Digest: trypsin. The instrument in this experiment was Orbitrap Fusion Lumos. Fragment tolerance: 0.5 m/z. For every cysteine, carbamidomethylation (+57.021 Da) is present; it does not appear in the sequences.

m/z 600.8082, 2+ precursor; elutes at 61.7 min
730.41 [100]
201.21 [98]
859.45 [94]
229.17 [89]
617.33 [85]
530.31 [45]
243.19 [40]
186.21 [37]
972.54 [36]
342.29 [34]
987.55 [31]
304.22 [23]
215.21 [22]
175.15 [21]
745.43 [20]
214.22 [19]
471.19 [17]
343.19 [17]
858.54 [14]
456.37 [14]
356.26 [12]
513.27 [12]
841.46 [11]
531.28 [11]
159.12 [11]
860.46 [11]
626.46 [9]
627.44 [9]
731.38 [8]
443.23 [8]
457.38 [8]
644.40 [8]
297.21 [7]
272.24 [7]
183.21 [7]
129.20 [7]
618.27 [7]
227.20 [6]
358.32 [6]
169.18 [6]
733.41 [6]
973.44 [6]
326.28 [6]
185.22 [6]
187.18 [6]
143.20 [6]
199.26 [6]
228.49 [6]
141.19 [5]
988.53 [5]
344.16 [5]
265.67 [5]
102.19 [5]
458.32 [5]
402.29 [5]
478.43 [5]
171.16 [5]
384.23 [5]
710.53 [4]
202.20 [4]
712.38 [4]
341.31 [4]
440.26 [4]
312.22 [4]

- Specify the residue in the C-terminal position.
  R = arginine.

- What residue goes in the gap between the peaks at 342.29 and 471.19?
  Here the gap is 128.90, a match for glutamate (E) with its residue mass of 129.04.

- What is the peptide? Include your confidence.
  * DLLELSPEER (confident)

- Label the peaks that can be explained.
  y1+ = 175.15; a2+ = 201.21; b2+ = 229.17; y2+ = 304.22; b3+ = 342.29; a4+ = 443.23; b4+ = 471.19; y4-NH3+ = 513.27; y4+ = 530.31; y4+ iso1 = 531.28; y5+ = 617.33; y5+ iso1 = 618.27; y6-H2O+ = 712.38; y6+ = 730.41; y6+ iso1 = 731.38; y7-H2O+ = 841.46; y7+ = 859.45; y7+ iso1 = 860.46; y8+ = 972.54; y8+ iso1 = 973.44

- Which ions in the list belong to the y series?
  y1, y2, y4, y5, y6, y7 and y8.

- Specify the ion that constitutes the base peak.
  The peak at m/z 730.41 is y6+: the last 6 residues (LSPEER), charge 1+.

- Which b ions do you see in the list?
  b2, b3 and b4.

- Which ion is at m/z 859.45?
  At m/z 859.45: y7+, corresponding to the last 7 residues (ELSPEER), charge 1+.